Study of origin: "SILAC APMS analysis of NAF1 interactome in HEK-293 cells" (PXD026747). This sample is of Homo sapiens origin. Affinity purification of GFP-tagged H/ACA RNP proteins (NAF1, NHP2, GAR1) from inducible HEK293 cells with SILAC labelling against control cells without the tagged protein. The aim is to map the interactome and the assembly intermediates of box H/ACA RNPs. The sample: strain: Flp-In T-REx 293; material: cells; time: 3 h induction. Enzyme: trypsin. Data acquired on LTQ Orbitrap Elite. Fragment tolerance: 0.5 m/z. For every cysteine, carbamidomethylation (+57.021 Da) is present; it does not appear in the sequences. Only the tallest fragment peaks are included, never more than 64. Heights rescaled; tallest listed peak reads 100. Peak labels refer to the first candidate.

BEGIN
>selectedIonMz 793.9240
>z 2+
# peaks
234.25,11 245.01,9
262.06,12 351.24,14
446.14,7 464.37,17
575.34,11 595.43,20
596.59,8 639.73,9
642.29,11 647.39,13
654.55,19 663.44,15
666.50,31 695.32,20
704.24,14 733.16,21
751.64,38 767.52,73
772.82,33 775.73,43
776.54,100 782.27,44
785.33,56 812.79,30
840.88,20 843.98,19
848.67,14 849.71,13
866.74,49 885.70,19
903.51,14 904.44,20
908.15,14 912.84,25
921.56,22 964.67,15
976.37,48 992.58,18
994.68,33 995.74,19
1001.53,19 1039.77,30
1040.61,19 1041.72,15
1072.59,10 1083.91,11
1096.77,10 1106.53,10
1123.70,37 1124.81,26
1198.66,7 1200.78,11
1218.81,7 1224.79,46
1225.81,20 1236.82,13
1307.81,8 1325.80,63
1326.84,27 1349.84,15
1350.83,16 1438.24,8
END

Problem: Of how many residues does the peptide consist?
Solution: Number of residues: 14.

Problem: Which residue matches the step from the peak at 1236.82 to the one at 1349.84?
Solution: The two peaks differ by 113.02; this matches leucine or isoleucine (L/I), residue mass 113.08.

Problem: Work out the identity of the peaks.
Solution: a2 = 234.25, b2 = 262.06, y3 = 351.24, b4-18 = 446.14, y4 or b4 = 464.37, b5-18 = 575.34, y5 = 595.43, y5 13C = 596.59, y12-18(2+) = 654.55, y12(2+) = 663.44, y6 = 666.50, y7 = 767.52, precursor-18(2+) = 785.33, y8 = 866.74, b8-18 = 903.51, b8-17 = 904.44, b8 = 921.56, b9 = 992.58, y9 = 994.68, y9 13C = 995.74, b10-17 = 1106.53, y10 = 1123.70, y10 13C = 1124.81, b11-18 = 1218.81, y11 = 1224.79, y11 13C = 1225.81, b11 = 1236.82, y12-18 = 1307.81, y12 = 1325.80, y12 13C = 1326.84, b12 = 1349.84, b12 13C = 1350.83

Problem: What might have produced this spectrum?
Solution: NFTTEQVTAMLLSK[Label:2H(4)], probability 99%

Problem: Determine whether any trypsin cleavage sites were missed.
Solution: No site was missed.

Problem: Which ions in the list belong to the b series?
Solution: b2, b8, b9, b11 and b12.

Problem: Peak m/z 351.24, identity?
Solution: The ion observed at m/z 351.24 is y3. It represents the last 3 residues (LSK), charge 1+.

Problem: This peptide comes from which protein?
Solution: Heat shock 70 kDa protein 4 (HSPA4, P34932), residues 111 to 124.